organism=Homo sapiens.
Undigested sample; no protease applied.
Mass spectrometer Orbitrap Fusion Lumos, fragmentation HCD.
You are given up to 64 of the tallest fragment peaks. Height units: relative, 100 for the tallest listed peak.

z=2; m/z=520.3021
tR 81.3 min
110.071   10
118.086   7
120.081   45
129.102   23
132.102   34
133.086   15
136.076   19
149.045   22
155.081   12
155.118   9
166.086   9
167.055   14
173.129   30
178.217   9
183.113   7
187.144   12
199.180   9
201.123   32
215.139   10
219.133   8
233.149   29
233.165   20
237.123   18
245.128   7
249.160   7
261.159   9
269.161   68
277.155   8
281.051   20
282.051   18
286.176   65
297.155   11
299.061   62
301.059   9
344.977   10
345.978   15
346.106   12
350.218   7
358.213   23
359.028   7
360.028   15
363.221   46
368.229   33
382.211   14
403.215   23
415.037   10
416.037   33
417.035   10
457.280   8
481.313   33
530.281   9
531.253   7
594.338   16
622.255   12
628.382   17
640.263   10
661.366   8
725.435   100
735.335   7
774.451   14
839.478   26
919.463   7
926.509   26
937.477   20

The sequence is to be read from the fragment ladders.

A neutral mass of 1038.590 Da follows from the precursor at m/z 520.3021 with charge 2+.

y series (read from the C-terminus; start 19.018, water plus a proton):
y1 132.102: +113.084 = L/I
y2 269.161: +137.059 = H
y3 368.229: +99.068 = V
y4 481.313: +113.084 = L/I
y5 628.382: +147.069 = F
y6 725.435: +97.053 = P
y7 839.478: +114.043 = N
y8 926.509: +87.031 = S
From the last y ion up to MH+: 113.09 = L/I

Match = LSNPFLVHI, mass (calc.) = 1038.586 Da. Telling L from I takes more than these masses.

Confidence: very high
Fragment ions:
mz,ion
132.102,y1
269.161,y2
368.229,y3
481.313,y4
628.382,y5
725.435,y6
363.221,y6(2+)
839.478,y7
926.509,y8
201.123,b2
350.218,y3-H2O
183.113,b2-H2O
297.155,b3-H2O
173.129,a2
233.165,internal FL-CO
245.128,internal PF
261.159,internal FL
358.213,internal PFL
457.280,internal PFLV
594.338,internal PFLVH
110.071,immonium H
120.081,immonium F